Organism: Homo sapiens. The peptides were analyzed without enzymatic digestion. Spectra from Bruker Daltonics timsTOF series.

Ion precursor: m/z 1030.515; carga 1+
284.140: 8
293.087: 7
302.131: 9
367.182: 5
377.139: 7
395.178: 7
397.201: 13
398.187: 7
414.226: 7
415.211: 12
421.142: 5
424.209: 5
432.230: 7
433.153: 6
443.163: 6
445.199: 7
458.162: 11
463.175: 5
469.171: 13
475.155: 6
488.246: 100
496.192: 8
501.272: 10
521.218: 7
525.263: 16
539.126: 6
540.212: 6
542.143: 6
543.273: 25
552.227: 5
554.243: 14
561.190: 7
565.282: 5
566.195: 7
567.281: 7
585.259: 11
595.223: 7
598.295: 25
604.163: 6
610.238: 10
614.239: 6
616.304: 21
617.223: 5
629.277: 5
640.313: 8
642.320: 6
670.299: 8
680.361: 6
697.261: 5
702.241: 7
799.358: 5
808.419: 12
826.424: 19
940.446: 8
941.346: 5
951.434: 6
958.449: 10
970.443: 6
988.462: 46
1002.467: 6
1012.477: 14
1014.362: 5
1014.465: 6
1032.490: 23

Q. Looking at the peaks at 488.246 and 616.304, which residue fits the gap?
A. The observed gap, 128.058, agrees with the residue mass of glutamine (Q), 128.059.

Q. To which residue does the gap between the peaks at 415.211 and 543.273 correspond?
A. The residue mass of glutamine (Q) is 128.059, which matches the gap of 128.062.

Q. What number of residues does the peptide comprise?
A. The peptide is 9 residues long.

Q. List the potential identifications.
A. AETLQPSVW
Probability correct: 99%

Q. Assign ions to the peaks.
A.
  488.246 y4
  543.273 b5
  598.295 y5-H2O
  616.304 y5
  826.424 b8
  525.263 b5-H2O
  397.201 b4-H2O
  415.211 b4
  808.419 b8-H2O
  302.131 b3

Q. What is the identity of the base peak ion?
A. That's y4 at m/z 488.246, in other words the last 4 residues (PSVW), charge 1+.

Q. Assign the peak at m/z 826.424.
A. m/z 826.424 is labelled b8, which refers to the first 8 residues (AETLQPSV), charge 1+.